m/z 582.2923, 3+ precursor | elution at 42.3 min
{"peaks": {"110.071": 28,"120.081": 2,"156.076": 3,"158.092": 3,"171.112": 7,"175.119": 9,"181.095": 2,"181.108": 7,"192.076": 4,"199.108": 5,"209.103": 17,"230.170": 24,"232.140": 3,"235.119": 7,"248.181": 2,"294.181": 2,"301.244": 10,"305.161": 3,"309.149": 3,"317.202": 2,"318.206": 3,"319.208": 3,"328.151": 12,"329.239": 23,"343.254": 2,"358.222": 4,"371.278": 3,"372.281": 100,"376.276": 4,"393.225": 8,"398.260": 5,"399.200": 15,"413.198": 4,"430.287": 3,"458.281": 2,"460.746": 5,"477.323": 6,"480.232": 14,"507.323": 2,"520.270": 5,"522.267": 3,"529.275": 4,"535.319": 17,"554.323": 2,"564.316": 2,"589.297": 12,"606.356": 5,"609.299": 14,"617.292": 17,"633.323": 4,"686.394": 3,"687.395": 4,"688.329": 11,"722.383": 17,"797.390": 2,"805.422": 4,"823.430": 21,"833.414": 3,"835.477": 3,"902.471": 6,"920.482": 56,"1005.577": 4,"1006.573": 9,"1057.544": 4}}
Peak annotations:
* 175.119 = y1 +R
* 393.225 = y3 +AF
* 522.267 = y4 +E
* 609.299 = y5 +S
* 722.383 = y6 +L
* 823.430 = y7 +T
* 920.482 = y8 +P
* 460.746 = y8++
* 1057.544 = y9 +H
* 529.275 = y9++
* 633.323 = y11++ +HA
* 329.239 = b1 +[+229.1629]-V
* 480.232 = b2 +C[+47.9847]
* 617.292 = b3 +H
* 309.149 = b3++
* 688.329 = b4 +A
* 413.198 = b5++ +H
* 158.092 = y1-NH3
* 305.161 = y2-NH3
* 805.422 = y7-H2O
* 902.471 = y8-H2O
* 520.270 = y9-H2O++
* 301.244 = a1
* 589.297 = a3
* 171.112 = int. PT-CO
* 181.108 = int. HA-CO
* 199.108 = int. PT
* 209.103 = int. HA
* 235.119 = int. HP
* 110.071 = Imm-H
* 120.081 = Imm-F
* 230.170 = intact tag
Candidate: [+229.1629]-VC[+47.9847]HAHPTLSEAFR, probable, 90%
Elemental formula: C72[13C]4H118N21[15N]O23S
Precursor error: -0.8 ppm
Order taken from the database: A11-F12

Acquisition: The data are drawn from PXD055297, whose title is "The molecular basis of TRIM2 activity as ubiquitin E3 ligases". The study's record names Homo sapiens and Mus musculus. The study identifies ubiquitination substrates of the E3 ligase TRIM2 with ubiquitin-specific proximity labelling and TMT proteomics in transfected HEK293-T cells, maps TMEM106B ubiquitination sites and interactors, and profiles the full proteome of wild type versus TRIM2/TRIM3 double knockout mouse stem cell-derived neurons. Sample details: method: TMT isobaric labelling, high pH reversed-phase fractionation, nanoLC-MS/MS DDA; fraction: fraction 10. The peptides come from proteins digested with trypsin. Method used for fragmentation: HCD.